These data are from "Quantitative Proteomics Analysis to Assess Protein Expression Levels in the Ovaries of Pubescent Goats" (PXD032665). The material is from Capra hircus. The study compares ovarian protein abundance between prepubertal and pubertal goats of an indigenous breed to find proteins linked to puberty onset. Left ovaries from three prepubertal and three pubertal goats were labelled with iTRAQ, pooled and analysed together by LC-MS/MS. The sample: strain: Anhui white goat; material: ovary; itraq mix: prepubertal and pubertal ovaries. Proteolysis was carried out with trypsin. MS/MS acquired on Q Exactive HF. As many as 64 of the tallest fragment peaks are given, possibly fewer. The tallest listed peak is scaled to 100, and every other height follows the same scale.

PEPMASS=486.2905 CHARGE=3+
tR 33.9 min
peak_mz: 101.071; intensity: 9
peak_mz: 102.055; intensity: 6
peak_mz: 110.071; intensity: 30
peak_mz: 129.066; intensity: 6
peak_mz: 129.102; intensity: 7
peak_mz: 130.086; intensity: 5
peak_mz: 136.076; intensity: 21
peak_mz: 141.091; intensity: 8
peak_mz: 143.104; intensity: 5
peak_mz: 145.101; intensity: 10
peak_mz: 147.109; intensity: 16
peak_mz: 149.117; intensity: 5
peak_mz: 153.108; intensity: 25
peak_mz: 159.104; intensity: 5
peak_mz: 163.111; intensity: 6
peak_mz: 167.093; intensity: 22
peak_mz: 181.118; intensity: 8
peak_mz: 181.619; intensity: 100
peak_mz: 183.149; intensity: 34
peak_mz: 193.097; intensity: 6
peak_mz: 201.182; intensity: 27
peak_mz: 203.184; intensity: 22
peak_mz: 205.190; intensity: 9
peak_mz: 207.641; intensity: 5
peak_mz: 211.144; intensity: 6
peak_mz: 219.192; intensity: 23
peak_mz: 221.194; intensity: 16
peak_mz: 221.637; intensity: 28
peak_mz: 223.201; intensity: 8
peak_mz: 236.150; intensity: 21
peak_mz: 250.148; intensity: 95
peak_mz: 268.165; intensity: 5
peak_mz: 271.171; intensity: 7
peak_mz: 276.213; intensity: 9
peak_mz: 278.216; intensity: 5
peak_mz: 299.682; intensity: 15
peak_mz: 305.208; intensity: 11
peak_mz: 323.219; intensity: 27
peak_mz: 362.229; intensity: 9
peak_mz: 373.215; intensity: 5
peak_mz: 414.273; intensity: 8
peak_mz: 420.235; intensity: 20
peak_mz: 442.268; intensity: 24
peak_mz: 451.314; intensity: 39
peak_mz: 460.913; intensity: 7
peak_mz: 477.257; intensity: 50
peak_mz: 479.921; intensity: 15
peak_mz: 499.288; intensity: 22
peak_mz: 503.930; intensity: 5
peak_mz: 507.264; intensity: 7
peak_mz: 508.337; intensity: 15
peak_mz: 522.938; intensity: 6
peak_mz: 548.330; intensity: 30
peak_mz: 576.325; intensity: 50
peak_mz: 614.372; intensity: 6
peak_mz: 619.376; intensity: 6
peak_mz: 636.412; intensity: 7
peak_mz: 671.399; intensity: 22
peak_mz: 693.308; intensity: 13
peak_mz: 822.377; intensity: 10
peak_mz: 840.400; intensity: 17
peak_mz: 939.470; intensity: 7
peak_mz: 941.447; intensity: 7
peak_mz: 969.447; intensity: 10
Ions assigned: 477.257 b(2), 576.325 b(3), 451.314 y(1), 548.330 a(3), 671.399 y(3), 136.076 immonium Y, 420.235 b(1), 305.208 whole tag, 614.372 y(2), 268.165 int. PIG
Best match: (itraq8)-DGVPIGYK(itraq8)
ID confidence: 98%
Molecular formula: C53[13C]14H109N15[15N]2O18
Explained intensity: 23%
Bond coverage: 6 of 7